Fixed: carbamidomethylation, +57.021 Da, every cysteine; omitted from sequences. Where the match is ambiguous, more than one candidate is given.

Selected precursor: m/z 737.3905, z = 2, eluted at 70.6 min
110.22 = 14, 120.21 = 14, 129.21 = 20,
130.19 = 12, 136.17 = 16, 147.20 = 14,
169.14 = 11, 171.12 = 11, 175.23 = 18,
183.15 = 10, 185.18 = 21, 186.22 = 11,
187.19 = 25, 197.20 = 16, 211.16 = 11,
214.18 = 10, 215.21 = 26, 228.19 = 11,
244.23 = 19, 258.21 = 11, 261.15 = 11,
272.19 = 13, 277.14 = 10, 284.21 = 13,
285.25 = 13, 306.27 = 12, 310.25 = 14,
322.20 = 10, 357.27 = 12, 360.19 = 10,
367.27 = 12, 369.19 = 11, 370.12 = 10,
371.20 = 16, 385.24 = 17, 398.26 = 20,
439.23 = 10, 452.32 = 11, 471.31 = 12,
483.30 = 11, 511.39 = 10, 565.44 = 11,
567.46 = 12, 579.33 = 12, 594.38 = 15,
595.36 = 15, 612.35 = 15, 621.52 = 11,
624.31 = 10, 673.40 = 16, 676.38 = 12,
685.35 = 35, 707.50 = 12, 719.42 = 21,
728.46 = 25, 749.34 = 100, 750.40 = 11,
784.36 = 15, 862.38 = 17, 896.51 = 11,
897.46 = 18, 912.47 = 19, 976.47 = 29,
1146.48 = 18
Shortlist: {"ITIGLNLPSGEM[+15.9949]GR": "firm"}
Elemental formula: C62H108N18O21S; Calculated monoisotopic mass: 1472.7657 Da; Matched intensity: 38%; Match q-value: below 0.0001
Fragment annotation:
110.22 = 14 none, 120.21 = 14 none, 129.21 = 20 none,
130.19 = 12 none, 136.17 = 16 none, 147.20 = 14 none,
169.14 = 11 none, 171.12 = 11 none, 175.23 = 18 y_1,
183.15 = 10 none, 185.18 = 21 none, 186.22 = 11 none,
187.19 = 25 a_2, 197.20 = 16 b_2-H2O, 211.16 = 11 none,
214.18 = 10 y_2-H2O, 215.21 = 26 b_2, 228.19 = 11 none,
244.23 = 19 none, 258.21 = 11 none, 261.15 = 11 none,
272.19 = 13 none, 277.14 = 10 none, 284.21 = 13 none,
285.25 = 13 none, 306.27 = 12 none, 310.25 = 14 b_3-H2O,
322.20 = 10 none, 357.27 = 12 a_4, 360.19 = 10 none,
367.27 = 12 b_4-H2O, 369.19 = 11 none, 370.12 = 10 none,
371.20 = 16 none, 385.24 = 17 b_4, 398.26 = 20 none,
439.23 = 10 none, 452.32 = 11 none, 471.31 = 12 none,
483.30 = 11 none, 511.39 = 10 none, 565.44 = 11 none,
567.46 = 12 none, 579.33 = 12 none, 594.38 = 15 b_6-H2O,
595.36 = 15 none, 612.35 = 15 b_6, 621.52 = 11 none,
624.31 = 10 none, 673.40 = 16 none, 676.38 = 12 none,
685.35 = 35 none, 707.50 = 12 b_7-H2O, 719.42 = 21 none,
728.46 = 25 p-H2O++, 749.34 = 100 y_7, 750.40 = 11 y_7 M+1,
784.36 = 15 none, 862.38 = 17 y_8, 896.51 = 11 none,
897.46 = 18 none, 912.47 = 19 none, 976.47 = 29 y_9,
1146.48 = 18 y_11

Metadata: Organism(s): Salmonella phage SPN3US. Experimental condition: material: cells; medium: M9CA medium with glucose. Proteolysis: trypsin. Instrument: Orbitrap Fusion Lumos. Fragment m/z values are accurate only to about 0.5.